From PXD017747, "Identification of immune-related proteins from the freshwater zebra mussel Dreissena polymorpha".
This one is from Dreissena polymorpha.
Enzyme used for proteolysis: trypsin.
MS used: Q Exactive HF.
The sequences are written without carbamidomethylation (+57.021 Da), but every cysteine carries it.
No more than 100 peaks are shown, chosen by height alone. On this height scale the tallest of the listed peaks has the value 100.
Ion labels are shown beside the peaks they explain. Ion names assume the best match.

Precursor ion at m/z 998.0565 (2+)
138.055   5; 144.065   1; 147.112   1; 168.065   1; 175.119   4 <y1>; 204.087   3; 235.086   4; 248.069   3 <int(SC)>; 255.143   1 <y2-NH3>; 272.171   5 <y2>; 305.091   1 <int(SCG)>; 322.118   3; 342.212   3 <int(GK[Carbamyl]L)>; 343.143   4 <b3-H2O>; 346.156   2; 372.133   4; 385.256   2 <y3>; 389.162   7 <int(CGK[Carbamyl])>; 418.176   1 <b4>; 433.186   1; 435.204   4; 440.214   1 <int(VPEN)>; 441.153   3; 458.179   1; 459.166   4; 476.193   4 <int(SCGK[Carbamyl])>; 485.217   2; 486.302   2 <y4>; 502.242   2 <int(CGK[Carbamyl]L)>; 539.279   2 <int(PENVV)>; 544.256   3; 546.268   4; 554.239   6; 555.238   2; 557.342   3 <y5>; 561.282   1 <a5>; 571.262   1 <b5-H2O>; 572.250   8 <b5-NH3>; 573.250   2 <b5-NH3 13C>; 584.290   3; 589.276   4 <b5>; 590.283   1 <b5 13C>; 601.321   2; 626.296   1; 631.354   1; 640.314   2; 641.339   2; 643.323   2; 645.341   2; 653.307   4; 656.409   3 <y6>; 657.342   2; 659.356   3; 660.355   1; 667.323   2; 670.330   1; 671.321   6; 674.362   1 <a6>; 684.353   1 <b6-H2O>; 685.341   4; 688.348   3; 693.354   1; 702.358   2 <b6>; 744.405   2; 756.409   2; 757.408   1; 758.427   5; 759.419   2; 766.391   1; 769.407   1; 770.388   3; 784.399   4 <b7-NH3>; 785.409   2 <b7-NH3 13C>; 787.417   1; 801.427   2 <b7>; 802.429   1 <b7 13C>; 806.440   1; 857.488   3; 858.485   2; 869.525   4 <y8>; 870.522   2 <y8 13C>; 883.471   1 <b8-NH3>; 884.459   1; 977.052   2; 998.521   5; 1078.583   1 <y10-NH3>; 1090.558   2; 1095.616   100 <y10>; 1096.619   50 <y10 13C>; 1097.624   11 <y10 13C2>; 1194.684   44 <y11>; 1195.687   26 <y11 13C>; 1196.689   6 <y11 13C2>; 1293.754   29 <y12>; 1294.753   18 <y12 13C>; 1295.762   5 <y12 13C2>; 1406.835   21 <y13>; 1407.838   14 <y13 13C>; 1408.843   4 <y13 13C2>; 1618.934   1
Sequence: ISCGK[Carbamyl]LVVPENVVATLPR
Chance of being right: 0.90
Elemental formula: C87H151N25O26S
Theoretical neutral mass: 1994.0983 Da
Bonds covered: 12 of 17
Source protein: Sushi, von Willebrand factor type A, EGF and pentraxin domain-containing protein 1 (DPMN_082738, A0A9D3Y9T2)
Location: 2784-2801
Taxon: Dreissena polymorpha
Order taken from the database: I1-G4, P9-E10, N11-V12